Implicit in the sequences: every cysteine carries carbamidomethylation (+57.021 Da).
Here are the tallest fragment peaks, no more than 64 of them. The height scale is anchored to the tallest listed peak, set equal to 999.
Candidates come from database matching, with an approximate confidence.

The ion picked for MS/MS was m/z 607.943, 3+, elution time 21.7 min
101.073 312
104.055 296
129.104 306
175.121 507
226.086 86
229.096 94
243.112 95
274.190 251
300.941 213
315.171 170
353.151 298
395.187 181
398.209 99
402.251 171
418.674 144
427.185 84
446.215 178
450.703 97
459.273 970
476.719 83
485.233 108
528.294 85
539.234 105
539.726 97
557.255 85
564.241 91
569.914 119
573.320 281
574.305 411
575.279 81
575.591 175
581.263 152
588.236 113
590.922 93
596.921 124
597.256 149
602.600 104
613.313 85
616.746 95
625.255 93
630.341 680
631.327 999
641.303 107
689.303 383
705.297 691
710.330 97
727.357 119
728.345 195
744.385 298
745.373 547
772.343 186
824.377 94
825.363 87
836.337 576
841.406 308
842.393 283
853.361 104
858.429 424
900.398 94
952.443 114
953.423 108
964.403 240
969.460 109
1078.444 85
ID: KGEM[Oxidation]QDMQNNGNGQVR, probability 55%; alternatively KGEMQDM[Oxidation]QNNGNGQVR, probability 45%
Localization is not certain.
Peak assignments for the leading candidate:
175.121	y1
274.190	y2
402.251	y3
459.273	y4
573.320	y5
630.341	y6
744.385	y7
858.429	y8
315.171	b3
705.297	b6
353.151	b6^2+
836.337	b7
418.674	b7^2+
964.403	b8
1078.444	b9
539.726	b9^2+
625.255	b11^2+
613.313	y6-NH3
727.357	y7-NH3
841.406	y8-NH3
969.460	y9-NH3
485.233	y9-NH3^2+
398.209	b4-CH4SO
772.343	b7-CH4SO
900.398	b8-CH4SO
588.236	b10-NH3^2+
616.746	b11-NH3^2+
229.096	int NN
243.112	int QN
101.073	imm Q
104.055	imm M

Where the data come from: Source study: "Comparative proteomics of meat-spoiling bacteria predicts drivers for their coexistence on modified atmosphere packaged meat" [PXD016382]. The sample: material: bacterial cells; medium: meat simulation medium; time: exponential growth phase. Digestion of the proteins employed trypsin. MS instrument: Q Exactive HF-X | fragmentation: HCD.